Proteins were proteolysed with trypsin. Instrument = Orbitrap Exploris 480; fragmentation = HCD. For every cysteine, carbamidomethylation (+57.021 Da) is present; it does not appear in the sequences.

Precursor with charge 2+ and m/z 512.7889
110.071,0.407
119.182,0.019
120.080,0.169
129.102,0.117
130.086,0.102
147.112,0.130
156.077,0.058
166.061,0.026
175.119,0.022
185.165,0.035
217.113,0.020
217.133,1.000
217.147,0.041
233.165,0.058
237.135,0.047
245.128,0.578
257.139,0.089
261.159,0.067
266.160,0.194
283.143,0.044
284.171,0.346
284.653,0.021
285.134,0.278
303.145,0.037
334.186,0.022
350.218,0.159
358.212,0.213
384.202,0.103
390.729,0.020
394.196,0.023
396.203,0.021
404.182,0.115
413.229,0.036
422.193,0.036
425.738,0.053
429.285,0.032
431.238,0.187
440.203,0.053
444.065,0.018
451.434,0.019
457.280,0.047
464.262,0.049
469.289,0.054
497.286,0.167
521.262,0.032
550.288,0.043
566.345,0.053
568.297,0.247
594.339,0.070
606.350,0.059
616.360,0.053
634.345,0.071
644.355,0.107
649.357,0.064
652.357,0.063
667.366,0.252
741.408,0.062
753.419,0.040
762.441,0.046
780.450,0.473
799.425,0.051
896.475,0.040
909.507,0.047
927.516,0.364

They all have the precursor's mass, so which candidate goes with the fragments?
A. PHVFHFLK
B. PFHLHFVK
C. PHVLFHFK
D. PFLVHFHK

PFLVHFHK, choice D.

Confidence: very strong
What each peak is: 110.071 = imm H, 120.080 = imm F, 129.102 = y1-H2O, 130.086 = y1-NH3, 147.112 = y1, 217.133 = a2, 233.165 = internal-FL-CO, 237.135 = internal-VH, 245.128 = b2, 257.139 = internal-HF-CO, 261.159 = internal-FL, 266.160 = y2-H2O, 284.171 = y2, 284.653 = y4²⁺, 285.134 = internal-HF, 334.186 = y5²⁺, 350.218 = internal-LVH, 358.212 = b3, 384.202 = internal-VHF, 390.729 = y6²⁺, 413.229 = y3-H2O, 422.193 = internal-HFH, 429.285 = a4, 431.238 = y3, 457.280 = b4, 464.262 = y7²⁺, 497.286 = internal-FLVH, 521.262 = internal-VHFH, 550.288 = y4-H2O, 566.345 = a5, 568.297 = y4, 594.339 = b5, 667.366 = y5, 741.408 = b6, 780.450 = y6, 927.516 = y7